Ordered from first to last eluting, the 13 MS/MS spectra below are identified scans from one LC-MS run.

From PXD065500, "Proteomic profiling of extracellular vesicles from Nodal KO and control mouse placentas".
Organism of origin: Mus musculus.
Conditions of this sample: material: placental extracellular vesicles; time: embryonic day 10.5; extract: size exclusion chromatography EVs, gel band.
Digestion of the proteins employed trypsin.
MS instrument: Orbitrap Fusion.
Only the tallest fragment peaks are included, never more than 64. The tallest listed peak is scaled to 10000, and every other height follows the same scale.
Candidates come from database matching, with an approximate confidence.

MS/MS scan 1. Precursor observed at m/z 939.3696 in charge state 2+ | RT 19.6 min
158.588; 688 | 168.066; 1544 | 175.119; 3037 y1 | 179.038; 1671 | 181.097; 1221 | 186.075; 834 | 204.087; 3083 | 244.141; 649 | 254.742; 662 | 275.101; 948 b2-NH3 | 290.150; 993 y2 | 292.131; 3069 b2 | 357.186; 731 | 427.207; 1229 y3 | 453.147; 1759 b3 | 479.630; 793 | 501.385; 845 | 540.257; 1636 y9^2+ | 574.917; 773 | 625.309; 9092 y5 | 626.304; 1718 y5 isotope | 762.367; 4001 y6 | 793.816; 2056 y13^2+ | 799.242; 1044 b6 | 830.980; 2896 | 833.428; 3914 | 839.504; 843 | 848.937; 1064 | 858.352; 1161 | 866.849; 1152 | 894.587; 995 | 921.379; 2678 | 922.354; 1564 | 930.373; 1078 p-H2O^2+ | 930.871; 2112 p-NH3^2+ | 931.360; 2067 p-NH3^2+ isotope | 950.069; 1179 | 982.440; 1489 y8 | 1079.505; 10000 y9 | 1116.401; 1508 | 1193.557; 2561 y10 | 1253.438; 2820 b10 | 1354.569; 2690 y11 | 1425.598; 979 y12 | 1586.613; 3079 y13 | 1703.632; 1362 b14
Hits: {"YQC[+58.0055]AC[+58.0055]NPGYHPTHDR": "90%"}
Protein: Fibrillin-1 (Fbn1, Q61554); Position in protein: 1180-1194

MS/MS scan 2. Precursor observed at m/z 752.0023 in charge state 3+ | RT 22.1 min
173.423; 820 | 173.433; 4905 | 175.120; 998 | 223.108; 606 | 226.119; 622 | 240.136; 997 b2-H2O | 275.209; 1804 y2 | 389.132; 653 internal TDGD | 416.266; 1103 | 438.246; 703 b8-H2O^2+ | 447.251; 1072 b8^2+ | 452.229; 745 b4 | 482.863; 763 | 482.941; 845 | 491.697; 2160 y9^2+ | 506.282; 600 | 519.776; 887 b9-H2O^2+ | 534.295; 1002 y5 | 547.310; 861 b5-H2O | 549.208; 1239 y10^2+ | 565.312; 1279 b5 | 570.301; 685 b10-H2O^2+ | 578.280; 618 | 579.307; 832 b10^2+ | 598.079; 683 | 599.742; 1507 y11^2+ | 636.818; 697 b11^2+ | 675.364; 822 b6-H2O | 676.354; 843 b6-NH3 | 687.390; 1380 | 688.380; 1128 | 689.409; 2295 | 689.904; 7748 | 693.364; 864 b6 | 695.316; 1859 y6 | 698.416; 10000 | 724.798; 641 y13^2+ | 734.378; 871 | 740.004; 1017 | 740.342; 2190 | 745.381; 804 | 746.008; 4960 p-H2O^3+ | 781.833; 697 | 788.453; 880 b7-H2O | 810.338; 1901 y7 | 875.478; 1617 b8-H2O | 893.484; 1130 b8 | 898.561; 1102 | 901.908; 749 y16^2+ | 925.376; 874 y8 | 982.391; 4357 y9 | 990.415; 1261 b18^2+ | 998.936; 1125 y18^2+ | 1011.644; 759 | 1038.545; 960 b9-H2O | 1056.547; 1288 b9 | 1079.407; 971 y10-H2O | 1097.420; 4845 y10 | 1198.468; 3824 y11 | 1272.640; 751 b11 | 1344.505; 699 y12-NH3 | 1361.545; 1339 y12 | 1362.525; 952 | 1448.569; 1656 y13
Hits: {"EKGHIQLSYTDGDDC[+58.0055]GSDKK": "90%"}
Protein: Cation-independent mannose-6-phosphate receptor (Igf2r, Q07113); Position in protein: 552-571

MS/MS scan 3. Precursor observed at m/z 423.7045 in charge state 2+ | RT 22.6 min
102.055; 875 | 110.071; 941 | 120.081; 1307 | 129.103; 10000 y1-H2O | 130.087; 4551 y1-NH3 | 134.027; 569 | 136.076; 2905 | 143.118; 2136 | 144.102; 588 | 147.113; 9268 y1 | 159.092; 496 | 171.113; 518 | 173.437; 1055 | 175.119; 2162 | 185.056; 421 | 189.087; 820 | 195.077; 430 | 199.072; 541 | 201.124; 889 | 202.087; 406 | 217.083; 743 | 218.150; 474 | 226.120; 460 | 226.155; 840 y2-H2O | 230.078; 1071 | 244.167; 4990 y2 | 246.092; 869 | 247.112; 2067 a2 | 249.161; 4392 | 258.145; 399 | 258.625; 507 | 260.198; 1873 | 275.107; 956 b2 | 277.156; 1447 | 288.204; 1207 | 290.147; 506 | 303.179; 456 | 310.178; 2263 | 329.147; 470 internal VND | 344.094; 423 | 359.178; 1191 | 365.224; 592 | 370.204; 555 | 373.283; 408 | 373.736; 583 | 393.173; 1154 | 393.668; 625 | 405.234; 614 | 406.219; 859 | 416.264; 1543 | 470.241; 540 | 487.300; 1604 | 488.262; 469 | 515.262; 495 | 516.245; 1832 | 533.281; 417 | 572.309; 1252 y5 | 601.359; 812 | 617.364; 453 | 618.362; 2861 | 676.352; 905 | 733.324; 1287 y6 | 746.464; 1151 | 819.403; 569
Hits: {"LC[+58.0055]VNDPK": "90%"}
Protein: Plexin-A1 (Plxna1, P70206); Position in protein: 283-289

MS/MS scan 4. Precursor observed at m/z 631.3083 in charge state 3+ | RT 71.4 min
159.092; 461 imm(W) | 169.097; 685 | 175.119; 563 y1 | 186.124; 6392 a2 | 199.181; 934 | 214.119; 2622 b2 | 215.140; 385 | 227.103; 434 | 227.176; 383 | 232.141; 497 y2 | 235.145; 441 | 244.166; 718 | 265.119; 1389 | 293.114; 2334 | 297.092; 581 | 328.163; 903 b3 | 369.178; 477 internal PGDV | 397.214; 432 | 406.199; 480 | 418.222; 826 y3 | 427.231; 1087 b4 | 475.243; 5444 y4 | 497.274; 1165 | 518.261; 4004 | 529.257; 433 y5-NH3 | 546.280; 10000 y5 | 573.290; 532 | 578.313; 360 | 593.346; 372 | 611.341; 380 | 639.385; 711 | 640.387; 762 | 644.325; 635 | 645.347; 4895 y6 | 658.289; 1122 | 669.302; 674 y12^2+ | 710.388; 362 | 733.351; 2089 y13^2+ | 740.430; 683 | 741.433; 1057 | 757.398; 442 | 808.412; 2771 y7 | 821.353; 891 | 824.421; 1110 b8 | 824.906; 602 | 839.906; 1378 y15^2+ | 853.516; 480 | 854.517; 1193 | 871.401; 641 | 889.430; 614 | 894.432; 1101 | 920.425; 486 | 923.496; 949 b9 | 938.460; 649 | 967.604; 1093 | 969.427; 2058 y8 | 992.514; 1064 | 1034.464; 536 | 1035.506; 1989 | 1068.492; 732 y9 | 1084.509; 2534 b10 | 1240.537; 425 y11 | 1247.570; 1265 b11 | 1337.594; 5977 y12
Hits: {"NVNVKPGDVC[+58.0055]YVAGWGR": "90%"}
Protein: Granzyme B(G,H) (Gzmb, P04187); Position in protein: 133-149
Probable co-eluting peptide: YEILTPNAIPK/2 at m/z 629.86, with y2 244.17, b2 293.11, b3 406.20, y6 639.39, y7 740.43, y8 853.52

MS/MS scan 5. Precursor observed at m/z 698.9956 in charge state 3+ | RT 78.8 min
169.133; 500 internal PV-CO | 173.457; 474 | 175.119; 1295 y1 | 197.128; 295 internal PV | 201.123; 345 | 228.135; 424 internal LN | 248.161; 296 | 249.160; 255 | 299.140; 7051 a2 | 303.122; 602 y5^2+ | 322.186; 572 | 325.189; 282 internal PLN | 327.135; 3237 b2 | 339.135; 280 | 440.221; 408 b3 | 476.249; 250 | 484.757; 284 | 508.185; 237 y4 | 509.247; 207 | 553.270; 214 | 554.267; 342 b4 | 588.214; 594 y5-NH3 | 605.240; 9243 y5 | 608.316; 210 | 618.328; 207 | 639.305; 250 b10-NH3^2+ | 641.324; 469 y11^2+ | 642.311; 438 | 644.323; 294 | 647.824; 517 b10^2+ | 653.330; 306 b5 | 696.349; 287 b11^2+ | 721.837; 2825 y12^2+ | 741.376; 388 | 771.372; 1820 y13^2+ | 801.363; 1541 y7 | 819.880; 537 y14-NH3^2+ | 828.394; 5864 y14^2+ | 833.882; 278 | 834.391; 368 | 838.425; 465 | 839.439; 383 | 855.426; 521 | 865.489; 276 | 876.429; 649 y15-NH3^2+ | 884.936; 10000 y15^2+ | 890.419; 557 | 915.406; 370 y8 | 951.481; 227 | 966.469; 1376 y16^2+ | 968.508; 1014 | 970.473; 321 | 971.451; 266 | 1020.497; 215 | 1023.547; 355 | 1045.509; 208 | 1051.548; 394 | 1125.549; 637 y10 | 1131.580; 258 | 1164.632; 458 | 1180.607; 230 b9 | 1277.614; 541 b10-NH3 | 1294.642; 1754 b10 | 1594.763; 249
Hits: {"YYLNVC[+58.0055]RPLNPVPGC[+58.0055]DR": "90%"}
Protein: Cation-independent mannose-6-phosphate receptor (Igf2r, Q07113); Position in protein: 802-818

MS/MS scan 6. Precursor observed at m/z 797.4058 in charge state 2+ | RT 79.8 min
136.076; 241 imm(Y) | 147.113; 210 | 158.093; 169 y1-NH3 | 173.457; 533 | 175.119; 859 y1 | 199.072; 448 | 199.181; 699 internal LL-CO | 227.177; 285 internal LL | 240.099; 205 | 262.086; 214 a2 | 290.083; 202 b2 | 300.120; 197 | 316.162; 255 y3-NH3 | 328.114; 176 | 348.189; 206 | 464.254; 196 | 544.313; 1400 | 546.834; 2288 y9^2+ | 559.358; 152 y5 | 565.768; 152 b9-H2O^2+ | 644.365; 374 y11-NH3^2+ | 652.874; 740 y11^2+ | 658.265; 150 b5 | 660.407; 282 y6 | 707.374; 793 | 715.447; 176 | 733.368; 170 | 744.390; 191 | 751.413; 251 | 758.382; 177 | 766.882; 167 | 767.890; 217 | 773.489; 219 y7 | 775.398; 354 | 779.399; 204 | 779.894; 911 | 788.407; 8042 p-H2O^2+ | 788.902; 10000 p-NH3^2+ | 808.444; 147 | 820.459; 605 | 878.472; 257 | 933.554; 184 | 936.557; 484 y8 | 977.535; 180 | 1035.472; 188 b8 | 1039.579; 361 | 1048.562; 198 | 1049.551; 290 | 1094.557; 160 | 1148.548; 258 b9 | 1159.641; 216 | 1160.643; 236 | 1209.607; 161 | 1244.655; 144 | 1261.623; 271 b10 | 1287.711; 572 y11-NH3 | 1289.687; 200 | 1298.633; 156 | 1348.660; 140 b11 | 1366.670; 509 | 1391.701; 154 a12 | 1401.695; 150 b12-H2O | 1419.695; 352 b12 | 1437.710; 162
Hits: {"QC[+58.0055]PDRYLTLLSAR": "90%"}
Protein: Choline transporter-like protein 2 (Slc44a2, Q8BY89); Position in protein: 115-127

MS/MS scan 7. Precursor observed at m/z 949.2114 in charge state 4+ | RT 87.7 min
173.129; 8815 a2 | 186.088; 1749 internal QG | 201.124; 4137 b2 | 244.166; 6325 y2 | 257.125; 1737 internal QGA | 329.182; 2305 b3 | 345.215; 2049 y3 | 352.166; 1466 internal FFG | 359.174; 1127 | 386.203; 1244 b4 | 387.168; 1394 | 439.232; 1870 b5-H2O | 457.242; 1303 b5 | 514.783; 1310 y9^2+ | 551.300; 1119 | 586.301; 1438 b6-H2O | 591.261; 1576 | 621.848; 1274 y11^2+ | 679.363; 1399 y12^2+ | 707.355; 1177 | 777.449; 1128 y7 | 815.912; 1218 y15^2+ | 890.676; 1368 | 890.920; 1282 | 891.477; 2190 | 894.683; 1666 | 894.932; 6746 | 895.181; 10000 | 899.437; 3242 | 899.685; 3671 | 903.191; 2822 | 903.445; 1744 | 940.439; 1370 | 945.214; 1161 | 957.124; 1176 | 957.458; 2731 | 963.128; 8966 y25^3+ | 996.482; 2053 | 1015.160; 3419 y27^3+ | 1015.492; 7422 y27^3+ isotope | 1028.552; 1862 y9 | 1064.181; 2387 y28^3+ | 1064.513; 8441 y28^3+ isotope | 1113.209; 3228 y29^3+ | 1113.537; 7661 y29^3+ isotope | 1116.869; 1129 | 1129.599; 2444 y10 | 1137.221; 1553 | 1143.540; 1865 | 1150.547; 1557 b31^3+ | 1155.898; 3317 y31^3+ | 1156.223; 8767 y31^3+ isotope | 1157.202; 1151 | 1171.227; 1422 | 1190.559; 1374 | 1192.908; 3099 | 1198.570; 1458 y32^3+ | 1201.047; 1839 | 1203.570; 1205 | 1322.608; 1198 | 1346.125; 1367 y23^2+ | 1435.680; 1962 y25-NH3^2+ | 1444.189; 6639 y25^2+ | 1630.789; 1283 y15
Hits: {"TVQGAFFGVPVYKDHENC[+58.0055]ISGEDITHNGIVYTPK": "90%"}
Protein: Pregnancy zone protein (Pzp, Q61838); Position in protein: 625-658

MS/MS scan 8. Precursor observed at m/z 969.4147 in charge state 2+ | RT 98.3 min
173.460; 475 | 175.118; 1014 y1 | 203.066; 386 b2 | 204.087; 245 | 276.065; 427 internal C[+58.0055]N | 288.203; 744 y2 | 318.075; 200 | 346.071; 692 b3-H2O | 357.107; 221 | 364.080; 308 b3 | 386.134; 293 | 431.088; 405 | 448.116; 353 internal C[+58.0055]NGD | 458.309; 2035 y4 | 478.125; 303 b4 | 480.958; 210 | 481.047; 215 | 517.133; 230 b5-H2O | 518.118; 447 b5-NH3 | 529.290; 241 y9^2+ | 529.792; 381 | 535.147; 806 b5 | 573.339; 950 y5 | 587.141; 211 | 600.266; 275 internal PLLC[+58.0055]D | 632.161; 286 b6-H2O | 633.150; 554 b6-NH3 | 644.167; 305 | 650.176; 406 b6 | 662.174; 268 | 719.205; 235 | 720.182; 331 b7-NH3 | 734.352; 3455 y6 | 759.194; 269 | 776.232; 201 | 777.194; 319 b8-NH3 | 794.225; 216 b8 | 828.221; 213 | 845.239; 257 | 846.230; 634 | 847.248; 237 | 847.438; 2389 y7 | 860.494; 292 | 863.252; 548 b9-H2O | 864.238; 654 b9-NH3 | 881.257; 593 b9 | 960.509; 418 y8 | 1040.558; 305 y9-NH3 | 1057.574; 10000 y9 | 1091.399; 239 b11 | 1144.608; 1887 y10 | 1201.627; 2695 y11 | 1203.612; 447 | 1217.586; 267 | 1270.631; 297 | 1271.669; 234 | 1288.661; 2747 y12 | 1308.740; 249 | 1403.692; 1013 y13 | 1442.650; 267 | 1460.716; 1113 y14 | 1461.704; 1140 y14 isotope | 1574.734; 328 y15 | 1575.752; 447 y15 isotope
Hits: {"DSC[+58.0055]NGDSGSPLLC[+58.0055]DGILR": "90%"}
Protein: Granzyme A (Gzma, P11032); Position in protein: 205-222

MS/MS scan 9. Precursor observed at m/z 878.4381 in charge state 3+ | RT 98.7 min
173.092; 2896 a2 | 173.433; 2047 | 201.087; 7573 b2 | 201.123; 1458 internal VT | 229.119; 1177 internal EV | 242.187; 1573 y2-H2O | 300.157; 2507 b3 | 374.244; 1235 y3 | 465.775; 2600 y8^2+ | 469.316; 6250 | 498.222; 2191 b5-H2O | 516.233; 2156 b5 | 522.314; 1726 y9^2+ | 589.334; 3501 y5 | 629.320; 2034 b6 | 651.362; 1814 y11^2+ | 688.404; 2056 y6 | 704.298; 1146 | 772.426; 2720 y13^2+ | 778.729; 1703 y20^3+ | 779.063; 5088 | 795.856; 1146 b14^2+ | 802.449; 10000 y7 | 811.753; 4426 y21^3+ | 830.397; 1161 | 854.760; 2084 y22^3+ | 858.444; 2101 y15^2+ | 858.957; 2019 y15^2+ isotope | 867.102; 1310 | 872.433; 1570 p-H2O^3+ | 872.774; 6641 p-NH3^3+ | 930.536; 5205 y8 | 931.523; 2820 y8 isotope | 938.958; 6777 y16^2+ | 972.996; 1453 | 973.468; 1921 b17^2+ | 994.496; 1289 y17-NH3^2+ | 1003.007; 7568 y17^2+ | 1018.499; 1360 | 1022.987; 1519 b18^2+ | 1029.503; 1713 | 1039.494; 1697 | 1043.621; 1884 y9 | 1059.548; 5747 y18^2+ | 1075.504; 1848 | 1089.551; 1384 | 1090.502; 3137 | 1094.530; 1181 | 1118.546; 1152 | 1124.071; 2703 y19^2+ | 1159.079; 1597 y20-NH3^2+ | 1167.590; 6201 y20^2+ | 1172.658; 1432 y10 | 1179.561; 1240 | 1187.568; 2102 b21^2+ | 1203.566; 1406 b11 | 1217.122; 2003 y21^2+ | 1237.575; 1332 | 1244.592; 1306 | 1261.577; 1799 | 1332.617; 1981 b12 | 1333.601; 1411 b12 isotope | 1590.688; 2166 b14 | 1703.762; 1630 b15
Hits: {"AEVSELKC[+58.0055]GDLEEELKNVTNNLK": "90%"}
Protein: Tropomyosin alpha-4 chain (Tpm4, Q6IRU2); Position in protein: 147-169

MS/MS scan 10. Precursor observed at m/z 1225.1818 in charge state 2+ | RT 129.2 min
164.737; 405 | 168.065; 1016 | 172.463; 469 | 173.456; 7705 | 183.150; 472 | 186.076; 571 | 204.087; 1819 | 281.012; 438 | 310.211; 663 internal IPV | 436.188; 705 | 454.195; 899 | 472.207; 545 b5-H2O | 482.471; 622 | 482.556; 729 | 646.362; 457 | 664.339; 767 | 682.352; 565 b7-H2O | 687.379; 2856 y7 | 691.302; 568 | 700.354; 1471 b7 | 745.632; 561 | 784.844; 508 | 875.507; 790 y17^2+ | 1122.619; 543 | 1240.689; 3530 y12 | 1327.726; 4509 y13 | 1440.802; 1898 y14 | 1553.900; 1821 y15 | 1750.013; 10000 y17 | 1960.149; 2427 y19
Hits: {"GTTTEPIPVIISPLETIPASLGSR": "90%"}
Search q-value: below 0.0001; Protein: Interleukin-1 receptor type 2 (Il1r2, P27931); Position in protein: 242-265

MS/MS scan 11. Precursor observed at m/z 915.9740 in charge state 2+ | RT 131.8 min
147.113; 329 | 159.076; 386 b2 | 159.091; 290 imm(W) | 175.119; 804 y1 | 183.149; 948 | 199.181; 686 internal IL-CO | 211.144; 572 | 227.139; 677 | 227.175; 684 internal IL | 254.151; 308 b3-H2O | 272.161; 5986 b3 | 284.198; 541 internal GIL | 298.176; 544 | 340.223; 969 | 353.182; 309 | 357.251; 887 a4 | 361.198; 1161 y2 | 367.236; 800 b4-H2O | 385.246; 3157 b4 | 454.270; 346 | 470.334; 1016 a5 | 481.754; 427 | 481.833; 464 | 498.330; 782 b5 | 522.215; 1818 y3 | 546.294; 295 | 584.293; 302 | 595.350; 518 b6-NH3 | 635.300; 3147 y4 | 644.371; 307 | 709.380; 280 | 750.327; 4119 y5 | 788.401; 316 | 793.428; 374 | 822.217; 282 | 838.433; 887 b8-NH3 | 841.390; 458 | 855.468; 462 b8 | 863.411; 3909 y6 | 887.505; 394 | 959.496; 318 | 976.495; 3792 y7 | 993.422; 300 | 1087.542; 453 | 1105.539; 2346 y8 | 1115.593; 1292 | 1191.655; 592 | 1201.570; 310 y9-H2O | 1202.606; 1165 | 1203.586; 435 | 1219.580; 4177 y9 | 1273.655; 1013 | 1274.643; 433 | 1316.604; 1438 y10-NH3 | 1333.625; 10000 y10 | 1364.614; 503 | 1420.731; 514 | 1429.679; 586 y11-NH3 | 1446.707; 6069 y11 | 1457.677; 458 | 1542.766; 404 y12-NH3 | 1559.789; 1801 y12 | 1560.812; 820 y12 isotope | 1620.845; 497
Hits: {"TGILLNNELLDLC[+58.0055]WR": "90%"}
Protein: Glutathione hydrolase 5 proenzyme (Ggt5, Q9Z2A9); Position in protein: 421-435

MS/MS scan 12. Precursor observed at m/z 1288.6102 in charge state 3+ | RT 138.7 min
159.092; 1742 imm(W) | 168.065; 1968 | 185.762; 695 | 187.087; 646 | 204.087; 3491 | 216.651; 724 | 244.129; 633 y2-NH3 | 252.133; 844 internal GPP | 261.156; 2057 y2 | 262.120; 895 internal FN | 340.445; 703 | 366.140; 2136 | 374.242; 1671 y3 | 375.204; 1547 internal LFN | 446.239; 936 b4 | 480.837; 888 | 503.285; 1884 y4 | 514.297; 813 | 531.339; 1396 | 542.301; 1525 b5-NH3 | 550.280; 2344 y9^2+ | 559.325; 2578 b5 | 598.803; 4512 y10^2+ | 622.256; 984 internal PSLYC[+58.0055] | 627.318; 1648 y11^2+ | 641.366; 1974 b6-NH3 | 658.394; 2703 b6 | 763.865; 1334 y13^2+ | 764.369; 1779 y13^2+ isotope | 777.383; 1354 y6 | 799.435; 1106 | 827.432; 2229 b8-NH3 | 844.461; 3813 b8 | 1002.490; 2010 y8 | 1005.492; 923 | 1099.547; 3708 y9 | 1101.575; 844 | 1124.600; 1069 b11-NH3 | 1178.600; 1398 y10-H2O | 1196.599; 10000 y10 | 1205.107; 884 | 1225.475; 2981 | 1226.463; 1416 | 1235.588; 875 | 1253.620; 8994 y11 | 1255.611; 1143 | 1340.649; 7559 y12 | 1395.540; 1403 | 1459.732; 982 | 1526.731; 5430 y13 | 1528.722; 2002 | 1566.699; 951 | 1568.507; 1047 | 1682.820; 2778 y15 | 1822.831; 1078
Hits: {"ALFNLVGEPSLYC[+58.0055]TSNDGEIGVWSGPPPQC[+58.0055]IELNK": "90%"}
Protein: Complement component receptor 1-like protein (Cr1l, Q64735); Position in protein: 245-279

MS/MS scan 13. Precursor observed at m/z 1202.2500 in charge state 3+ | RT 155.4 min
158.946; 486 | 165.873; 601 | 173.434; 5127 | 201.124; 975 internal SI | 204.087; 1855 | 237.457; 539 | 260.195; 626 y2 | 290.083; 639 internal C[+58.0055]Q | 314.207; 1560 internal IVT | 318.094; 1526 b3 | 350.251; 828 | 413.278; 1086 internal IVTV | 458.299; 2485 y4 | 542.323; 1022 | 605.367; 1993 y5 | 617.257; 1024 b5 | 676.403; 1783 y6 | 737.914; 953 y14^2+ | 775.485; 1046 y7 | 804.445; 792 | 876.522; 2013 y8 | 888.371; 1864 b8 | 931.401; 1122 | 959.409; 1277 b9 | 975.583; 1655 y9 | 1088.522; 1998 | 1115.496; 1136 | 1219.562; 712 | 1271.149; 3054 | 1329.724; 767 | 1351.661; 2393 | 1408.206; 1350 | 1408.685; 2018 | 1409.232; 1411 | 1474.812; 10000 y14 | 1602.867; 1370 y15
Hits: {"DSDLWGDVAIDEC[+58.0055]QLGNLQPDSSIVTVAFPTLK": "90%"}
Protein: Adhesion G protein-coupled receptor F5 (Adgrf5, G5E8Q8); Position in protein: 873-905